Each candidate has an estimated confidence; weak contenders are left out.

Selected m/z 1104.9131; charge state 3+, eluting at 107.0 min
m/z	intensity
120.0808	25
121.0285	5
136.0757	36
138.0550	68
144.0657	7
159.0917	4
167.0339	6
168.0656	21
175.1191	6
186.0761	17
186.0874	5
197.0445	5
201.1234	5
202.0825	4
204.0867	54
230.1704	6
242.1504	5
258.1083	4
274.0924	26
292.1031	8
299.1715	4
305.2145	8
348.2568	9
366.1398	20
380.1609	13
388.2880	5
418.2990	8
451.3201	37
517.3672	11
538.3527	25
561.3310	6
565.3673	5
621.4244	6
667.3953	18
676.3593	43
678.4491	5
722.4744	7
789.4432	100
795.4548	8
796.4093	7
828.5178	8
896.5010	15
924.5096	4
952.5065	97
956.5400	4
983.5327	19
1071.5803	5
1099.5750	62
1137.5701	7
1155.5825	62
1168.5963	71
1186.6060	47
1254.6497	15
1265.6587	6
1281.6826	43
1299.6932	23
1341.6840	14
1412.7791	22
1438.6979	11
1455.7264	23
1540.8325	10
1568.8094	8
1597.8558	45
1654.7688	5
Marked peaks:
ion	m/z
y(1) +K(tmtpro)	451.3201
y(2) +S	538.3527
y(3) +E	667.3953
y(4) +Q	795.4548
y(5) +T	896.5010
y(6) +S	983.5327
y(8) +GD	1155.5825
y(9) +V	1254.6497
y(10) +S	1341.6840
y(11) +N	1455.7264
y(12) +I	1568.8094
b(3) +(tmtpro)-NAA	561.3310
b(4) +D	676.3593
b(5) +L	789.4432
b(6) +Y	952.5065
b(7) +F	1099.5750
b(8) +S	1186.6060
b(9) +L	1299.6932
b(10) +L	1412.7791
b(11) +Q	1540.8325
b(12) +G	1597.8558
y(8)-H2O	1137.5701
y(11)-NH3	1438.6979
b(8)-H2O	1168.5963
b(9)-H2O	1281.6826
a(6)	924.5096
a(7)	1071.5803
QG internal	186.0874
SL internal	201.1234
NS internal	202.0825
LQ internal	242.1504
QE internal	258.1083
LQG internal	299.1715
F immonium	120.0808
Y immonium	136.0757
whole tag	305.2145
Best match: (tmtpro)-NAADLYFSLLQGFINSVGDSTQESK(tmtpro), 99%
Molecular formula: C135[13C]14H232N32[15N]4O48
Monoisotopic mass: 3311.7171 Da
Error: +0.1 ppm
Cleavages seen: 21 of 24
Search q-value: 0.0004
Observed mass: 3311.717 Da

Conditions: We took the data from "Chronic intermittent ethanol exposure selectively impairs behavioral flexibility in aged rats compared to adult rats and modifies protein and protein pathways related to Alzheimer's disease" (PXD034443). Sampled organism(s): Rattus norvegicus. Sample conditions: material: hippocampus; time: young adult (8 weeks old at start); tmt mix: ethanol gavage and water gavage rats; fraction: 20. Cleavage enzyme: trypsin. For these measurements the instrument was Q Exactive HF.